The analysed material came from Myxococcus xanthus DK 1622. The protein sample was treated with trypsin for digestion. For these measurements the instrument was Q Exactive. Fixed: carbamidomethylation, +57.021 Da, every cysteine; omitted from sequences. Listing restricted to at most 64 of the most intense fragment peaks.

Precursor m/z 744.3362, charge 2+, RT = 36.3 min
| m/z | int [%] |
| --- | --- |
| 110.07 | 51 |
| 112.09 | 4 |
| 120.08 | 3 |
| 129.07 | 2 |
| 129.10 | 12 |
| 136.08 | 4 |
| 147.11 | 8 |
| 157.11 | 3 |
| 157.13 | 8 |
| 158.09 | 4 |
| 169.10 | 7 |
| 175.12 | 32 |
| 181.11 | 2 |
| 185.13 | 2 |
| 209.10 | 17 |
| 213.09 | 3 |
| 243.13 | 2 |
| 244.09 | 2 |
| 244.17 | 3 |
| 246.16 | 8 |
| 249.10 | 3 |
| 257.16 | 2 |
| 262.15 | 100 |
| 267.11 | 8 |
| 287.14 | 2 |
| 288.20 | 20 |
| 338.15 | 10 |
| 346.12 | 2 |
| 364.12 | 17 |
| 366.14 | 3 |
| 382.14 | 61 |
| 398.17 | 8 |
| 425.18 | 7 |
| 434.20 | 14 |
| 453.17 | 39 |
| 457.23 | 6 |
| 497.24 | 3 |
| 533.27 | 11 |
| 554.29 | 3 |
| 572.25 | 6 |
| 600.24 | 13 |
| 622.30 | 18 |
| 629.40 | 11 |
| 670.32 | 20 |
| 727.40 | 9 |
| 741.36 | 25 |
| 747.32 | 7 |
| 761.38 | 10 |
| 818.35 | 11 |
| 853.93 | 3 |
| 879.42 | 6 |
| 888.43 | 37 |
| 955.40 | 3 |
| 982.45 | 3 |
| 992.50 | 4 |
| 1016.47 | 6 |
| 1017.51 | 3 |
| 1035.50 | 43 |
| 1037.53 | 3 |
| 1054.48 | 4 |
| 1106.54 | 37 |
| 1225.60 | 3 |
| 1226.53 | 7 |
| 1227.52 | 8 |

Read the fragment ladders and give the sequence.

The precursor appears at m/z 744.3362 with charge 2+; its neutral mass is 1486.658 Da.

From a start of water plus a proton (19.018), the y ions read from the C-terminal end:
y1 175.12: +156.10 = R
y2 262.15: +87.03 = S
y4 434.20: +172.05 = a mass that would fit D + G
y5 533.27: +99.07 = V
y6 670.32: +137.05 = H
y7 741.36: +71.04 = A
y8 888.43: +147.07 = F
y9 1035.50: +147.07 = F
y10 1106.54: +71.04 = A
From the final y ion to the whole peptide (MH+): 381.13 = residues not identified by this step

For the b series, read from the N-terminus and start from a proton (1.007):
b(n) 382.14: +381.13 = residues not identified by this step
b(n) 453.17: +71.03 = A
b(n) 600.24: +147.07 = F
b(n) 818.35: +218.11 = a mass that would fit A + F
b(n) 955.40: +137.05 = H
b(n) 1054.48: +99.08 = V
b(n) 1226.53: +172.05 = a mass that would fit D + G
MH+ - H2O - last b ion: 243.12 = a mass that would fit D + K, or R + S

These steps get as far as {381.13}AFFAHV{172.05}SR, leaving the gaps open.

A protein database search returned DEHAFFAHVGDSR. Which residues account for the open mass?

381.13 = DEH (calculated 381.128)
172.05 = GD (calculated 172.048)
The whole peptide comes to 1486.659 Da, against 1486.658 measured.

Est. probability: 99%
Fragment annotation: 175.12 y1+ | 262.15 y2+ | 434.20 y4+ | 533.27 y5+ | 670.32 y6+ | 741.36 y7+ | 888.43 y8+ | 1035.50 y9+ | 1106.54 y10+ | 622.30 y11++ | 382.14 b3+ | 453.17 b4+ | 600.24 b5+ | 818.35 b7+ | 955.40 b8+ | 1054.48 b9+ | 1226.53 b11+ | 157.11 y1-H2O+ | 158.09 y1-NH3+ | 1225.60 y11-H2O+ | 364.12 b3-H2O+ | 425.18 a4+ | 572.25 a5+ | 181.11 int. HA-CO | 209.10 int. HA | 249.10 int. EH-H2O | 267.11 int. EH | 338.15 int. EHA | 110.07 Imm-H | 112.09 Imm-R-NH3 | 120.08 Imm-F | 1227.52 b11+ M+1